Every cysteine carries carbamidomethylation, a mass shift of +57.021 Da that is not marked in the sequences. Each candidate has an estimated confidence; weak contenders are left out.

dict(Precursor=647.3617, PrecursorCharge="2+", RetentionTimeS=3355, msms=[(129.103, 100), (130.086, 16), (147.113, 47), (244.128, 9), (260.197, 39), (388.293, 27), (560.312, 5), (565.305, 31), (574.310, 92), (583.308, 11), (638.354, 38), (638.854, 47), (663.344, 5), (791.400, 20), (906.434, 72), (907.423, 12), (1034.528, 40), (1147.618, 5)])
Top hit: TREYLQDKLK - 99%
Molecular formula: C57H96N16O18 | Calculated monoisotopic mass: 1292.7089 Da | Share of listed intensity explained: 95% | Cleavages seen: 5 of 9 | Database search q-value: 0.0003 | Protein match: Small ribosomal subunit protein uS3 (rpsC, Q88QM9) | Residues: 39-48 | Species: Pseudomonas putida | Stretches of unproven order: T1-L5
Fragment annotation: 147.11 y(1), 260.20 y(2), 388.29 y(3), 663.34 b(5), 791.40 b(6), 906.43 b(7), 1034.53 b(8), 1147.62 b(9), 574.31 b(9) 2+, 129.10 y(1)-H2O, 130.09 y(1)-NH3, 565.31 b(9)-H2O 2+, 638.35 precursor-H2O 2+, 638.85 precursor-NH3 2+, 244.13 internal DK

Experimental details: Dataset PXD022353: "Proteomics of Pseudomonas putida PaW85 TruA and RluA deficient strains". The sample originates from Pseudomonas putida KT2440. The sample: strain: PaW85 (KT2440 isogenic); material: whole cells; genotype: wild type; medium: M9 glucose + casamino acids; time: mid-log phase. Digestion enzyme: trypsin. MS used: LTQ Orbitrap XL.